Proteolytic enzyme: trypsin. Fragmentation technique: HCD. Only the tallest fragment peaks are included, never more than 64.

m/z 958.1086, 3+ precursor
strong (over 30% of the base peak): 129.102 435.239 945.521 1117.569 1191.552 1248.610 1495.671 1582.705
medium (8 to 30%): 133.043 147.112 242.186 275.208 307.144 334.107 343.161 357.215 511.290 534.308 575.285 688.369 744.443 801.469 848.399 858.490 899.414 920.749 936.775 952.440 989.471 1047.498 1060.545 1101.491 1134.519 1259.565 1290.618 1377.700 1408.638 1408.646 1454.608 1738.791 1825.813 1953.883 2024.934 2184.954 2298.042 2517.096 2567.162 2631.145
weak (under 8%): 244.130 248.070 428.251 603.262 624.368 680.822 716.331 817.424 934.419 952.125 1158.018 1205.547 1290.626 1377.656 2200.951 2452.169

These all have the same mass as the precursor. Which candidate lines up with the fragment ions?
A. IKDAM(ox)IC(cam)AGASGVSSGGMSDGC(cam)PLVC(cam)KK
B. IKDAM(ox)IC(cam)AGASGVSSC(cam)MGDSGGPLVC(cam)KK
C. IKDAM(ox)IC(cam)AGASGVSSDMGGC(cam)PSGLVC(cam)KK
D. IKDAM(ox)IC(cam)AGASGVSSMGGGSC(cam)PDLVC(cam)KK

Choice B (IKDAM(ox)IC(cam)AGASGVSSC(cam)MGDSGGPLVC(cam)KK). Matches among the b and y ions: 26 for A, 32 for B, 25 for C and 25 for D.

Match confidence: 99%
Identified fragments: y1-H2O+ = 129.102, immonium C(cam) = 133.043, y1+ = 147.112, b2+ = 242.186, int KD = 244.130, int SC(cam) = 248.070, y2+ = 275.208, int DAM(ox) = 334.107, b3+ = 357.215, b4+ = 428.251, y3+ = 435.239, b5-CH4SO+ = 511.290, y4+ = 534.308, b5+ = 575.285, b6-CH4SO+ = 624.368, b14-NH3++ = 680.822, b6+ = 688.369, y6+ = 744.443, y7+ = 801.469, b7+ = 848.399, y8+ = 858.490, precursor-CH4SO+++ = 936.775, y9+ = 945.521, precursor-NH3+++ = 952.440, b10+ = 1047.498, y10+ = 1060.545, y11+ = 1117.569, b11+ = 1134.519, b12+ = 1191.552, y12+ = 1248.610, b13+ = 1290.618, b14+ = 1377.656, y13+ = 1408.638, y14+ = 1495.671, y15+ = 1582.705, y17+ = 1738.791, y18+ = 1825.813, y20+ = 1953.883, y21+ = 2024.934, y22+ = 2184.954, y23+ = 2298.042, y26+ = 2631.145